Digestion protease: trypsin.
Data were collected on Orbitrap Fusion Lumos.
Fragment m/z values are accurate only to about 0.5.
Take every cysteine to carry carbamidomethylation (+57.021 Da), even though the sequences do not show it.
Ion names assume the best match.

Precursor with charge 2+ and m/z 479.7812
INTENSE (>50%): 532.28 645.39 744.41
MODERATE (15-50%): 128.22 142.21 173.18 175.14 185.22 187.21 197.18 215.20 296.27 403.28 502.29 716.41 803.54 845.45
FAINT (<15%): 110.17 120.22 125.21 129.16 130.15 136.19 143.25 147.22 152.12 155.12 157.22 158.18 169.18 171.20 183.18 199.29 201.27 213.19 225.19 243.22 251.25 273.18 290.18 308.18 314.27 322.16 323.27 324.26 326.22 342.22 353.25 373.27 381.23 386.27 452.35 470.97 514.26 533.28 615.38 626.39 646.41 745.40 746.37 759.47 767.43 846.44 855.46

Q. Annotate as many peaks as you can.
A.
- y1-H2O, 157.22
- y1-NH3, 158.18
- y1, 175.14
- a2, 187.21
- b2-H2O, 197.18
- b2, 215.20
- y2-NH3, 273.18
- y2, 290.18
- b3-H2O, 296.27
- b3, 314.27
- y5 2+, 323.27
- y3-NH3, 386.27
- y3, 403.28
- parent-H2O 2+, 470.97
- y4-H2O, 514.26
- y4, 532.28
- y4 M+1, 533.28
- y5, 645.39
- y5 M+1, 646.41
- y6, 744.41
- y6 M+1, 745.40
- y7, 845.45
- y7 M+1, 846.44

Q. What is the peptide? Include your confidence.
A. LTVIELDR
Match confidence: confident, 99%

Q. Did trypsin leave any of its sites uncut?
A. Zero.

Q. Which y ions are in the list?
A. y1, y2, y3, y4, y5, y6 and y7.

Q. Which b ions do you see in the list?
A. b2 and b3.